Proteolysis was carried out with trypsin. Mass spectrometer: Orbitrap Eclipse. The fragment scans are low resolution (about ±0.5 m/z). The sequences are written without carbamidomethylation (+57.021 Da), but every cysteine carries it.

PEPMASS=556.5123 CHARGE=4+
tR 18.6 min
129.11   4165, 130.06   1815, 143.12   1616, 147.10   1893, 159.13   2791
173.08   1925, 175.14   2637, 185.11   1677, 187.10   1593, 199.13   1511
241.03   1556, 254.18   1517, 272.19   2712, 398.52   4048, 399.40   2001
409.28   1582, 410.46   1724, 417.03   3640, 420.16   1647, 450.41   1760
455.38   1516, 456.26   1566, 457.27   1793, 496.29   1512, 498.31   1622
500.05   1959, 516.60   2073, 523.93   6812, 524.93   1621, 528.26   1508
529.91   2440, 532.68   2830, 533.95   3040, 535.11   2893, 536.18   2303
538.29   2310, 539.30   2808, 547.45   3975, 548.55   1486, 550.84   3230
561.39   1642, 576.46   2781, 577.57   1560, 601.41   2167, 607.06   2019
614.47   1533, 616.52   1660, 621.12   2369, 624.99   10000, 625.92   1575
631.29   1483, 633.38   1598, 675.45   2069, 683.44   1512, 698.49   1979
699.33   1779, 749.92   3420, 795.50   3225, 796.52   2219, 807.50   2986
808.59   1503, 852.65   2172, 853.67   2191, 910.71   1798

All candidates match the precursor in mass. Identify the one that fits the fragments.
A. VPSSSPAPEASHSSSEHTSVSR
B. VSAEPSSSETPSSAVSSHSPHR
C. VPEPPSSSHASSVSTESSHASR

Option: B; peptide: VSAEPSSSETPSSAVSSHSPHR.

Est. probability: 99%
Fragment annotation: y1 at 175.14 | y3 at 409.28 | y4 at 496.29 | y5 at 633.38 | y7 at 807.50 | y11 2+ at 576.46 | y12 2+ at 624.99 | y12 3+ at 417.03 | y13 2+ at 675.45 | b2 at 187.10 | a2 at 159.13 | y7 iso1 at 808.59